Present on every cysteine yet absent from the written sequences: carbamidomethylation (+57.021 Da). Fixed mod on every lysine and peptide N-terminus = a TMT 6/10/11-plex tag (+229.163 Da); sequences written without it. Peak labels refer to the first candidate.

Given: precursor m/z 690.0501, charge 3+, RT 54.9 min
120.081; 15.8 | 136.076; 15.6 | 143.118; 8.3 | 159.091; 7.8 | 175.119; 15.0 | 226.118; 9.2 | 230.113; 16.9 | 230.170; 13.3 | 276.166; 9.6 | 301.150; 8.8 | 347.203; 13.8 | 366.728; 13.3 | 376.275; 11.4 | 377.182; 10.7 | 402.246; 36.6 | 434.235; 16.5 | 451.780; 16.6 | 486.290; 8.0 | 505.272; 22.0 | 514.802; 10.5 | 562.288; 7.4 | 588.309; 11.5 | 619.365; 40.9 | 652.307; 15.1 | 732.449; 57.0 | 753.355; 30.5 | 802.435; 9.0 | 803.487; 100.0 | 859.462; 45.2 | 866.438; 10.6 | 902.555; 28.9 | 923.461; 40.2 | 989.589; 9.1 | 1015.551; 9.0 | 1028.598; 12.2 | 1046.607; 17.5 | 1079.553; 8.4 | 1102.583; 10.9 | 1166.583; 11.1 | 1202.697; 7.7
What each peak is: 120.081 = imm. F, 175.119 = y1, 230.113 = internal ASA, 230.170 = cleaved tag, 276.166 = y2, 301.150 = internal SGVG, 347.203 = y3, 377.182 = y7 2+, 434.235 = y4, 505.272 = y5, 588.309 = y6-CH4SO, 619.365 = b3, 652.307 = y6, 732.449 = b4, 753.355 = y7, 803.487 = b5, 859.462 = y9-CH4SO, 866.438 = y8, 902.555 = b6, 923.461 = y9, 989.589 = b7, 1015.551 = y11-CH4SO, 1028.598 = b8-H2O, 1046.607 = b8, 1079.553 = y11, 1102.583 = y12-CH4SO, 1166.583 = y12, 1202.697 = b10
Call: LFEIAVSGVGLTM(+15.99)ASATR
ID confidence: 99%
Mods: oxidation on M13
Molecular formula: C88[13C]4H155N22[15N]O28S
Precursor error: +2.3 ppm
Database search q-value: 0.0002
Measured neutral mass: 2067.128 Da
Order not fixed by the main ion series: L1-E3

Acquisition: Origin (species): Oceanidesulfovibrio marinus. Cells lysed by sonication in 8 M urea; reduced, alkylated, trypsin digested; TMT labelled, pooled; high-pH reverse-phase fractionation; nanoLC-MS/MS on Q Exactive Plus, NSI positive mode, data-dependent acquisition. Conditions of this sample: run type: fraction series; strain: CS1; material: cells. Digestion enzyme: trypsin. Recorded with HCD fragmentation (instrument: Q Exactive Plus).